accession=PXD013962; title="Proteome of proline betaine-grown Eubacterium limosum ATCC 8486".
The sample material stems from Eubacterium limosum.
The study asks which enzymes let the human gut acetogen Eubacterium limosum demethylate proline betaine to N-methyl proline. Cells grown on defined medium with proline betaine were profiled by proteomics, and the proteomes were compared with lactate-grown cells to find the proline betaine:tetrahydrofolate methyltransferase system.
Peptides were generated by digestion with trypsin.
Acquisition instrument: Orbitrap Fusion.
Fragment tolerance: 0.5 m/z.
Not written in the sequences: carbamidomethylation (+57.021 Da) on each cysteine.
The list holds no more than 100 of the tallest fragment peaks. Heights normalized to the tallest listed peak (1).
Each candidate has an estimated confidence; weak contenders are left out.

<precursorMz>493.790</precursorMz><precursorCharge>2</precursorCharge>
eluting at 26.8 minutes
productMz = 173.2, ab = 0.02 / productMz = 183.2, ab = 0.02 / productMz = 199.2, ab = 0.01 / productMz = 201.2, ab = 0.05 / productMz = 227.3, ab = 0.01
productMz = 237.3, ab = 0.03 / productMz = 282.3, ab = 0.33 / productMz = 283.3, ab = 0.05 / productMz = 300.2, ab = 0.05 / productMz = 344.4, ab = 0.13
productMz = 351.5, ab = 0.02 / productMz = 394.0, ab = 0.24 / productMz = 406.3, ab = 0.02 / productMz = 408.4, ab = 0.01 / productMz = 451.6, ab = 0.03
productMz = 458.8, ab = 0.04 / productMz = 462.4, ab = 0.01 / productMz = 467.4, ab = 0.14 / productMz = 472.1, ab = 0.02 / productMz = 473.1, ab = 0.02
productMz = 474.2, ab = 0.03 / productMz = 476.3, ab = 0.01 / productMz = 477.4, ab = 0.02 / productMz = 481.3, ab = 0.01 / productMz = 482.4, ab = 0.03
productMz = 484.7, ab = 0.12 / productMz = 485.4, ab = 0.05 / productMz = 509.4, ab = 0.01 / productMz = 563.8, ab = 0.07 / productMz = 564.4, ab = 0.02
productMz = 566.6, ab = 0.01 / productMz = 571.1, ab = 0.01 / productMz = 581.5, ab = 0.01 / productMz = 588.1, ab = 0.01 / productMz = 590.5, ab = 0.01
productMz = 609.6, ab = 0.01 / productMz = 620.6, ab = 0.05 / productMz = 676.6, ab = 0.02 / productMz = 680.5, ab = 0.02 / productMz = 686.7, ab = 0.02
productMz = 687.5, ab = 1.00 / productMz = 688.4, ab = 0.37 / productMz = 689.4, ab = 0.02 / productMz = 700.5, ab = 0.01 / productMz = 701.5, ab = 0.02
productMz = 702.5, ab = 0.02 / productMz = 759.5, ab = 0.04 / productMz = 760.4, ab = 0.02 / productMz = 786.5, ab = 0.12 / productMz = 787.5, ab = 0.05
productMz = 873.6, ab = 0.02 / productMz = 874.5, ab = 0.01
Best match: LSVPIAGMAK - firm, 99%
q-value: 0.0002; Measured neutral mass: 985.565 Da
Fragment matches:
m/z 282.3: b3-H2O
m/z 300.2: b3
m/z 344.4: y7++
m/z 394.0: y8++
m/z 406.3: y4
m/z 477.4: y5
m/z 482.4: a5
m/z 484.7: precursor-H2O++
m/z 620.6: b7-H2O
m/z 687.5: y7
m/z 688.4: y7 13C
m/z 786.5: y8
m/z 787.5: y8 13C
m/z 873.6: y9
m/z 874.5: y9 13C